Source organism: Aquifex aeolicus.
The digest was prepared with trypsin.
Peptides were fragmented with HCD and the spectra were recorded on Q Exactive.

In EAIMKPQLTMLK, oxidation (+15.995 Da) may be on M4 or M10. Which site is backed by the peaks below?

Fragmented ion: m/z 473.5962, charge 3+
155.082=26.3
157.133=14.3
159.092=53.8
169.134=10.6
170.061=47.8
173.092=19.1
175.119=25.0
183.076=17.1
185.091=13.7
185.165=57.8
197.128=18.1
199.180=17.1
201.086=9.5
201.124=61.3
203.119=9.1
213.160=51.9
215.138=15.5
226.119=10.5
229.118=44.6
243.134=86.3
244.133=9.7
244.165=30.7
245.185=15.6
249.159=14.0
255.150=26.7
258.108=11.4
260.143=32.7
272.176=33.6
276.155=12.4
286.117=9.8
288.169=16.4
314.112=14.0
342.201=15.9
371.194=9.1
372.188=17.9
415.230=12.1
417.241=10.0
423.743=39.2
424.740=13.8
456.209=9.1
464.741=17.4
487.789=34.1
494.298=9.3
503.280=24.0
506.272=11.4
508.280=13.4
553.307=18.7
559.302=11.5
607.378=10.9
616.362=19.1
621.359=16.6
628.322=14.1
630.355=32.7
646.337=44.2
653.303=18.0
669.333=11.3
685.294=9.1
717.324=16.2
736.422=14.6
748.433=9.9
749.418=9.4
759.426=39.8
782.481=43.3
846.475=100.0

y7²⁺ at 423.743, y8²⁺ at 487.789 and y7 at 846.475 can be matched with the modification on M10, but not with it on M4. EAIMKPQLTM[Oxidation]LK, with M10 as the site.

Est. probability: 99%
Labelled peaks: {"846.475": "y7", "782.481": "y7-CH4SO", "423.743": "y7²⁺", "487.789": "y8²⁺", "173.092": "a2", "553.307": "y9²⁺", "183.076": "b2-H2O", "621.359": "y5", "628.322": "b11-NH3²⁺", "508.280": "y4", "415.230": "y7-NH3²⁺", "201.086": "b2", "749.418": "y6"}